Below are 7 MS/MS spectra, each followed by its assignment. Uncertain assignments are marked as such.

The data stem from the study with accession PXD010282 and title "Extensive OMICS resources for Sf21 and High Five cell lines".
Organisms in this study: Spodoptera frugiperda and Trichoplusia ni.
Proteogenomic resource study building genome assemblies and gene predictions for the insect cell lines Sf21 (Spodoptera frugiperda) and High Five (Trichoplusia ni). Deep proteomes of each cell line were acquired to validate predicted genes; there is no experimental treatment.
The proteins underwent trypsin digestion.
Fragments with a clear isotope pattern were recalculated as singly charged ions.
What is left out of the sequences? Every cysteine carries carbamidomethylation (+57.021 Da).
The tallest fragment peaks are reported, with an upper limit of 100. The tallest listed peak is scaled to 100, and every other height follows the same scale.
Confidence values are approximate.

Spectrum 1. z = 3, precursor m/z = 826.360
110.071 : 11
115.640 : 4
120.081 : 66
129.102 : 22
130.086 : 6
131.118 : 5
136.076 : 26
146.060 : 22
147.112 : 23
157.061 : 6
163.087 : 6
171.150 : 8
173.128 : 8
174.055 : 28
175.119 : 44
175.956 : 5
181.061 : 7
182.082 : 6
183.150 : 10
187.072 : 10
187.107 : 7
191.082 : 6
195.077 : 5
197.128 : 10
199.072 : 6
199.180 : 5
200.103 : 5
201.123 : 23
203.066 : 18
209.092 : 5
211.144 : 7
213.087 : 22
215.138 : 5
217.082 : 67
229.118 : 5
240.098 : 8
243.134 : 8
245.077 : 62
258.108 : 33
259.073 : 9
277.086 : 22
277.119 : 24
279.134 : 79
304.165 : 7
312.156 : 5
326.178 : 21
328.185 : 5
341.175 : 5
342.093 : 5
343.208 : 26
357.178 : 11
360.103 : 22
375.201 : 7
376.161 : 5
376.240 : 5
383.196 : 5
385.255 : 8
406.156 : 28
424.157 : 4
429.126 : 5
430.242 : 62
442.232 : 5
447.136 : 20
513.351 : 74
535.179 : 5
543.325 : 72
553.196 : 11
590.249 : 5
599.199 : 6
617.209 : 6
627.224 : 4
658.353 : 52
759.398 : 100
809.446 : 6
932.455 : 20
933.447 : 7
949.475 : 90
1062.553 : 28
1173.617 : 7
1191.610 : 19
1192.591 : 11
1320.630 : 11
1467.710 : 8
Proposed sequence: DEDSSTVEM[+15.9949]FEEIW[+3.9949]TDISPAR (confidence 0.90)
Modified residues: oxidation on M9 and oxidation to kynurenine on W14
Chemical formula: C104H157N25O43S
Calculated monoisotopic mass: 2476.0588 Da
Intensity explained: 61%
Backbone bonds with an ion: 14 of 20
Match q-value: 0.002
Precursor neutral mass: 2476.058 Da
Peak annotations: Imm-F 120.081, internal TV-CO 173.128, y1 175.119, internal TV 201.123, internal DS 203.066, internal EI-CO 215.138, a2 217.082, internal VE 229.118, internal EI 243.134, b2 245.077, internal EM[+15.9949]-H2O 259.073, internal EM[+15.9949] 277.086, internal FE 277.119, internal IW[+3.9949] 304.165, y3-NH3 326.178, b3-H2O 342.093, y3 343.208, b3 360.103, internal EM[+15.9949]F 424.157, b4-H2O 429.126, y4 430.242, b4 447.136, y5 543.325, internal EM[+15.9949]FE 553.196, b6-H2O 617.209, y6 658.353, y7 759.398, y8-NH3 932.455, y8 949.475, y9 1062.553, y10 1191.610, y11 1320.630, y12 1467.710

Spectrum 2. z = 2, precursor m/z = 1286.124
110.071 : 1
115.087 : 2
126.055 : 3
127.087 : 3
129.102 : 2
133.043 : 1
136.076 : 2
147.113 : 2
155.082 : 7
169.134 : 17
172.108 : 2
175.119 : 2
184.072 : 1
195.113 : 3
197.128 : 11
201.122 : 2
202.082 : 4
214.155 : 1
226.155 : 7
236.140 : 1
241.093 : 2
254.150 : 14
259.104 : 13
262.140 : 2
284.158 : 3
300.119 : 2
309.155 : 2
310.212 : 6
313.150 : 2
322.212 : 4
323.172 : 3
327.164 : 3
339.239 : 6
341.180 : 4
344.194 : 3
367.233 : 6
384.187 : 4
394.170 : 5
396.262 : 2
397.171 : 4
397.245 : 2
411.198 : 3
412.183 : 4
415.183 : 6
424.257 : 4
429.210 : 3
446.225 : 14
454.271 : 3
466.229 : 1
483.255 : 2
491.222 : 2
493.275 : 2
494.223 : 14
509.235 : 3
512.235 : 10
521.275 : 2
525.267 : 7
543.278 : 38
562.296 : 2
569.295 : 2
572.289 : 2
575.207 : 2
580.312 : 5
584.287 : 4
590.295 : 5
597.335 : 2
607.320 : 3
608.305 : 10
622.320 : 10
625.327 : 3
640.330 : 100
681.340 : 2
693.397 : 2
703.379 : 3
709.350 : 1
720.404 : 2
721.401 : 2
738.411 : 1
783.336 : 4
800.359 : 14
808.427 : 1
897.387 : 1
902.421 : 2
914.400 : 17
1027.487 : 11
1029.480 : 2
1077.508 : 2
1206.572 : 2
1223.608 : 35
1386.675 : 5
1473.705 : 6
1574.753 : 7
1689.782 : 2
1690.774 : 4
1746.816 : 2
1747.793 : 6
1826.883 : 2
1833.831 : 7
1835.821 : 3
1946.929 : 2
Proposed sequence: SNGLGPVLSGN[+0.9840]TSYPVINCPPPSDK (confidence 0.98)
Modified residues: deamidation on N11
Chemical formula: C111H175N29O39S
Calculated monoisotopic mass: 2570.2323 Da
Intensity explained: 78%
Backbone bonds with an ion: 19 of 24
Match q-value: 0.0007
Precursor neutral mass: 2570.233 Da
Peak annotations: internal GP-CO 127.087, y1-H2O 129.102, Imm-C(cam) 133.043, Imm-Y 136.076, y1 147.113, internal GP 155.082, internal PV-CO 169.134, b2-H2O 184.072, internal PP 195.113, internal PV 197.128, internal LS 201.122, b2 202.082, b3-H2O 241.093, internal GPV 254.150, b3 259.104, y2 262.140, internal PSD 300.119, internal PVL 310.212, internal LGPV 367.233, internal PPSD 397.171, internal PVLS 397.245, b5-H2O 411.198, b5-NH3 412.183, internal PVIN 424.257, b5 429.210, y4 446.225, internal PPPSD 494.223, b6-NH3 509.235, y5-H2O 525.267, y5 543.278, internal PVLSGN[+0.9840] 569.295, internal PVINC 584.287, a7 597.335, b7-H2O 607.320, b7-NH3 608.305, y6-H2O 622.320, b7 625.327, y6 640.330, internal PVINCP 681.340, b8-H2O 720.404, b8 738.411, y7-NH3 783.336, y7 800.359, b9-NH3 808.427, y8-NH3 897.387, y8 914.400, y9 1027.487, y11-NH3 1206.572, y11 1223.608, y12 1386.675, y13 1473.705, y14 1574.753, y15 1689.782, y15 M+1 1690.774, y16 1746.816, y17 1833.831, y18 1946.929

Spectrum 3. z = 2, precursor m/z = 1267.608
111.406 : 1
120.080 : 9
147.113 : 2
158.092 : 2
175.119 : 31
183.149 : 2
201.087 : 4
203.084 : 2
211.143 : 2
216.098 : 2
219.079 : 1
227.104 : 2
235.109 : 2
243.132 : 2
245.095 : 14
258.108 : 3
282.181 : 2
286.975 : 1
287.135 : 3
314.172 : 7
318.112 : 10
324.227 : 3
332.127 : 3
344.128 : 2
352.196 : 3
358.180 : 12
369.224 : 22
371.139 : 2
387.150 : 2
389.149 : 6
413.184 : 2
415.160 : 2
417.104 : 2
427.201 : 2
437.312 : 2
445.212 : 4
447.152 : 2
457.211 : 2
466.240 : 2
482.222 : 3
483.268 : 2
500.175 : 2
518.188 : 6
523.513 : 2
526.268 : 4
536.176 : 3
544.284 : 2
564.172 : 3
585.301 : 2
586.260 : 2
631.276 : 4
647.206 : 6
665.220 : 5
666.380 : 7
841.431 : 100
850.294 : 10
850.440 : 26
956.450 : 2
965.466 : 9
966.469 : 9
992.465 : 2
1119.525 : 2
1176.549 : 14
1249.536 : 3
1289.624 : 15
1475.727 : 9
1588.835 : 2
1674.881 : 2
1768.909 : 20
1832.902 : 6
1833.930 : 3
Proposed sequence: ADMAELAPM[+15.9949]LSVLGYDPW[+3.9949]ANPPR (confidence 0.85)
Modified residues: oxidation on M9 and oxidation to kynurenine on W18
Chemical formula: C112H172N28O35S2
Calculated monoisotopic mass: 2533.1981 Da
Intensity explained: 67%
Backbone bonds with an ion: 14 of 22
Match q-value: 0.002
Precursor neutral mass: 2533.201 Da
Peak annotations: y1-NH3 158.092, y1 175.119, internal AE 201.087, internal MA 203.084, internal EL 243.132, internal PM[+15.9949] 245.095, internal LAP 282.181, internal AEL 314.172, b3 318.112, internal MAE 332.127, y3-NH3 352.196, internal PM[+15.9949]L 358.180, y3 369.224, b4-H2O 371.139, b4 389.149, internal MAEL 445.212, internal DMAE 447.152, y4-NH3 466.240, y4 483.268, b5 518.188, internal PM[+15.9949]LSV 544.284, b6 631.276, y7 841.431, y8 956.450, y9 1119.525, y10 1176.549, y11 1289.624, y13 1475.727, y16-CH4SO 1768.909, y16 1832.902

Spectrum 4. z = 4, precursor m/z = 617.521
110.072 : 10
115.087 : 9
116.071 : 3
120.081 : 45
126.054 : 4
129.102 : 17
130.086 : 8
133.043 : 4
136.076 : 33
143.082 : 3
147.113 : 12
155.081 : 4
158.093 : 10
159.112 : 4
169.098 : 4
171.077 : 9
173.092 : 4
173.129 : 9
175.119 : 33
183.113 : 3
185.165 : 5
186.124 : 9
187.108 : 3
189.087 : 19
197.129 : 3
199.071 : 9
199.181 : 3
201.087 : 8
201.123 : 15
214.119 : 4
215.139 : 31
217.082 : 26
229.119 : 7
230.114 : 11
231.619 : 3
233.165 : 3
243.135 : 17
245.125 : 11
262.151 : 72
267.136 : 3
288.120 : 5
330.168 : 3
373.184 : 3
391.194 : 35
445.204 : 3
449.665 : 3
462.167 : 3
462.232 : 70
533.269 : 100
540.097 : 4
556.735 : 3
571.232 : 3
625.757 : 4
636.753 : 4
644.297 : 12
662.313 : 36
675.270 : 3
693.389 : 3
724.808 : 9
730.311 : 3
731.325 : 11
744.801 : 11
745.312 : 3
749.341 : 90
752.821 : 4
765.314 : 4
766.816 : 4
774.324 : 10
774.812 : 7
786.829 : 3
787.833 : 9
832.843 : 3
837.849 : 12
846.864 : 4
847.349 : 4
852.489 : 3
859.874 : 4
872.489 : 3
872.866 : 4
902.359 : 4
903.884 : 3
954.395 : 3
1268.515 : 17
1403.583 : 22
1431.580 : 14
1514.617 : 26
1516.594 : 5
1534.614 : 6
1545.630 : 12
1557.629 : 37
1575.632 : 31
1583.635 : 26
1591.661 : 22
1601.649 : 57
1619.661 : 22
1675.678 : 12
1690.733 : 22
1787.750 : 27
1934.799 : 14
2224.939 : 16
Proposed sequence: IESLCEQLEAGYTSVSEAAESR and a calcium ion in place of two protons (+37.947 Da), position not fixed by the fragments (confidence 0.90)
Precursor neutral mass: 2466.055 Da
Peak annotations: internal AA-CO 115.087, Imm-C(cam) 133.043, Imm-Y 136.076, internal AA 143.082, y1-NH3 158.093, internal SV-CO 159.112, internal SV-H2O 169.098, internal TS-H2O 171.077, internal EA-CO 173.092, internal SL-CO 173.129, y1 175.119, internal SL-H2O 183.113, internal SV 187.108, internal TS 189.087, internal ES-H2O 199.071, internal EA 201.087, internal SL 201.123, a2 215.139, internal ES 217.082, y4++ 231.619, b2 243.135, y2-NH3 245.125, y2 262.151, y5++ 267.136, internal SEA 288.120, b3 330.168, y3-H2O 373.184, y3 391.194, y4-NH3 445.204, y4 462.232, y5 533.269, y6-H2O 644.297, y6 662.313, y7 749.341, b11 1268.515, a12 1403.583, b12 1431.580, b13-H2O 1514.617, a14 1591.661, b14-H2O 1601.649, b14 1619.661, b16-H2O 1787.750, b17 1934.799, y20 2224.939

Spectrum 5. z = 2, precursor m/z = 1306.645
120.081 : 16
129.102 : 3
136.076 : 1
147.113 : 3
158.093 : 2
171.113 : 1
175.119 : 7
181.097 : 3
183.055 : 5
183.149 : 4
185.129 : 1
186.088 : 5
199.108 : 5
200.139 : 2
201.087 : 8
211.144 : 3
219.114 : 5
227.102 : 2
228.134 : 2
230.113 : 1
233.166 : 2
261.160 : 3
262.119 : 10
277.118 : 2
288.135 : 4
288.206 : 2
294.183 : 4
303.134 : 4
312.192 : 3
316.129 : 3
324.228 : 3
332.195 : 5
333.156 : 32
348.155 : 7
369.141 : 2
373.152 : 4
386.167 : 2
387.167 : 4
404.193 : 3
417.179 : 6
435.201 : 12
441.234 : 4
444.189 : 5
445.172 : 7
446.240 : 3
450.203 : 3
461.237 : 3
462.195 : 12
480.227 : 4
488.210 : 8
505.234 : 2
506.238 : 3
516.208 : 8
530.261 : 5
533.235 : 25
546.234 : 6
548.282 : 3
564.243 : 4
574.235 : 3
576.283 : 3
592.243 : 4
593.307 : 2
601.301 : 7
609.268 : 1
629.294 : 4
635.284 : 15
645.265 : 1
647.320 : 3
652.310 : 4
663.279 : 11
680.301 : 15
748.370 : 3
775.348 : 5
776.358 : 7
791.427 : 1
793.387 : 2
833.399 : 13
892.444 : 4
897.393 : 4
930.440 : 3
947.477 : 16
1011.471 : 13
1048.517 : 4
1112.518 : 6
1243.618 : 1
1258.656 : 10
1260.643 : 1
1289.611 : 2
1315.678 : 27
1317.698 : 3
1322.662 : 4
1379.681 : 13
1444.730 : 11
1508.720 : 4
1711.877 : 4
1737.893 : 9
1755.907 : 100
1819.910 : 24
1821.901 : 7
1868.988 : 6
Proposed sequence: AEFNAFIPTLEGPITPW[+31.9898]FNM[+15.9949]IR (confidence 0.75)
Precursor neutral mass: 2611.275 Da
Peak annotations: Imm-F 120.081, y1-NH3 158.093, y1 175.119, b2 201.087, y2 288.206, internal IPT-H2O 294.183, internal IPT 312.192, internal AFI 332.195, internal FNA 333.156, b3 348.155, internal TPW[+31.9898] 417.179, internal PTLE 441.234, b4-H2O 444.189, b4-NH3 445.172, internal NAFI 446.240, b4 462.195, internal FNAF 480.227, b5-NH3 516.208, internal ITPW[+31.9898] 530.261, b5 533.235, internal TPW[+31.9898]F 564.243, a6 652.310, b6-NH3 663.279, b6 680.301, b7-NH3 776.358, b7 793.387, y6-NH3 897.393, y7-CH4SO 947.477, y7 1011.471, y8-CH4SO 1048.517, y8 1112.518, y10-CH4SO 1258.656, y11-CH4SO 1315.678, y10 1322.662, y11 1379.681, y12-CH4SO 1444.730, y12 1508.720, y15-CH4SO 1755.907, y15 1819.910, y16-CH4SO 1868.988

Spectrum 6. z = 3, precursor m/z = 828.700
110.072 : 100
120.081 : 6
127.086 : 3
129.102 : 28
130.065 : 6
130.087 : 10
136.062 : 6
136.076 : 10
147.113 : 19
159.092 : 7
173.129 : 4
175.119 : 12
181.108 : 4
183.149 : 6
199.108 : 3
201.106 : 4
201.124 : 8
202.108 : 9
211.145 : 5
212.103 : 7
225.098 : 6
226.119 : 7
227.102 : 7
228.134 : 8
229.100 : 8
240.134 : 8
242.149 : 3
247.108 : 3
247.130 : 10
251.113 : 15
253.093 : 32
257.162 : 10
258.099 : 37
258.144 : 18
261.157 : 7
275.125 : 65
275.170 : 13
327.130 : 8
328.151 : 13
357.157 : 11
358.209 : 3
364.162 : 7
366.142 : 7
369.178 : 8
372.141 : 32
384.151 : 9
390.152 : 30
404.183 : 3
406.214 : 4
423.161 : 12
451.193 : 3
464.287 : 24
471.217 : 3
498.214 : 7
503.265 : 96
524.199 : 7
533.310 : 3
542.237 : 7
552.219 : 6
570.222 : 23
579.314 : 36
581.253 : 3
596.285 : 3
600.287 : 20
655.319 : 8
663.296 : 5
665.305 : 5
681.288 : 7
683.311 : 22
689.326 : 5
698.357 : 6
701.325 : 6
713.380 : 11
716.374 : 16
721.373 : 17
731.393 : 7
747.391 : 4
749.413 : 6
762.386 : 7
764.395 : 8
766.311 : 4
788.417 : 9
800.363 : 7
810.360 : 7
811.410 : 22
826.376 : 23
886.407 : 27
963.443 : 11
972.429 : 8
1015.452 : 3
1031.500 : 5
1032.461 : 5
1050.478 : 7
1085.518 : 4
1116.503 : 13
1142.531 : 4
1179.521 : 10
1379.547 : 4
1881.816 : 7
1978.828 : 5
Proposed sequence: HHDPLPEHSEWTEGPNDPMQK at M+3 (confidence 0.90)
Modified residues: none
Chemical formula: C107H153N31O36S
Calculated monoisotopic mass: 2480.0815 Da
Intensity explained: 58%
Backbone bonds with an ion: 14 of 20
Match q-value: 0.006
Precursor neutral mass: 2483.078 Da (M+3 peak)
Peak annotations: Imm-H 110.072, y1-H2O 129.102, y1-NH3 130.087, y1 147.113, Imm-W 159.092, internal PL-CO 183.149, internal PE-CO 199.108, internal PM-CO 201.106, internal PL 211.145, internal PN 212.103, internal HS 225.098, internal PE 227.102, internal PM 229.100, a2 247.130, internal HD 253.093, y2-H2O 257.162, y2-NH3 258.144, b2 275.125, y2 275.170, internal PND 327.130, internal PMQ 357.157, internal PEH 364.162, b3-H2O 372.141, internal GPND 384.151, b3 390.152, y3 406.214, internal PEHS 451.193, y4 503.265, b10-H2O++ 581.253, b5 600.287, b11++ 683.311, internal PEHSEW 766.311, b7 826.376, y8 886.407, b8 963.443, y9 1015.452, b9-H2O 1032.461, b9 1050.478, y10 1116.503, b10 1179.521, y16 1881.816, b17 1978.828

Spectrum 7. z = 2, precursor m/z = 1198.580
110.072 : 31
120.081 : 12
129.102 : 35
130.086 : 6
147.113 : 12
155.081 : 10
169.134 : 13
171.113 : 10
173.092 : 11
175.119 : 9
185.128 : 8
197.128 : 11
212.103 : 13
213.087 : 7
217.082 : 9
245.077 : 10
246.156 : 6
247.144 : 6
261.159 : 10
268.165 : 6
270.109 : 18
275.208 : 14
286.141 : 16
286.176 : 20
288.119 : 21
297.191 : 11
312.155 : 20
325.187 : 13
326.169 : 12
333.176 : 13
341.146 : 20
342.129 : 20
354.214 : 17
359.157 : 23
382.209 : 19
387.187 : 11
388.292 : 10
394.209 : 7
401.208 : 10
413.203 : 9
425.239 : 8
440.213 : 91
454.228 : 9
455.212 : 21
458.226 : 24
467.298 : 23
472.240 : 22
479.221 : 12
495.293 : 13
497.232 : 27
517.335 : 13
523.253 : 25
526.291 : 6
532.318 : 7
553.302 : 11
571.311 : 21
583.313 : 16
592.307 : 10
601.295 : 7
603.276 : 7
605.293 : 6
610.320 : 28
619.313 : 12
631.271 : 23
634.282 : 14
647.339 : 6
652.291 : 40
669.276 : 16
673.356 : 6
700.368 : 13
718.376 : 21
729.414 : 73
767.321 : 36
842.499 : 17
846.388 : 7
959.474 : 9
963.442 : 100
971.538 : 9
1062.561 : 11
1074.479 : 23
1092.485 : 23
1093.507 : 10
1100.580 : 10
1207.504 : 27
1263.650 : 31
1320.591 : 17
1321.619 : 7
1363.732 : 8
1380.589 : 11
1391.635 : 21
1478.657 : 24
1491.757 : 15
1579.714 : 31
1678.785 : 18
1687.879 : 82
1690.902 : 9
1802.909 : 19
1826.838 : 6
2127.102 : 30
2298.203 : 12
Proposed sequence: VADTALFVTSALDEPVDEW[+3.9949]GEK (confidence 0.90)
Modified residues: oxidation to kynurenine on W19
Chemical formula: C106H162N24O39
Calculated monoisotopic mass: 2395.1431 Da
Intensity explained: 49%
Backbone bonds with an ion: 18 of 21
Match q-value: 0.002
Precursor neutral mass: 2395.145 Da
Peak annotations: Imm-F 120.081, y1-H2O 129.102, y1-NH3 130.086, y1 147.113, b2 171.113, internal TAL-H2O 268.165, internal ADT-H2O 270.109, b3 286.141, internal TAL 286.176, internal ADT 288.119, internal PVD 312.155, internal EPV 326.169, y3 333.176, internal DEP 342.129, internal ADTA 359.157, b4 387.187, b5-H2O 440.213, internal LDEP 455.212, b5 458.226, y4 523.253, b6-H2O 553.302, b6 571.311, internal PVDEW[+3.9949] 631.271, y5-H2O 634.282, y5 652.291, b7-H2O 700.368, b7 718.376, y6 767.321, y8 963.442, y9-H2O 1074.479, y9 1092.485, y10 1207.504, y11 1320.591, y12 1391.635, y13 1478.657, y14 1579.714, y15 1678.785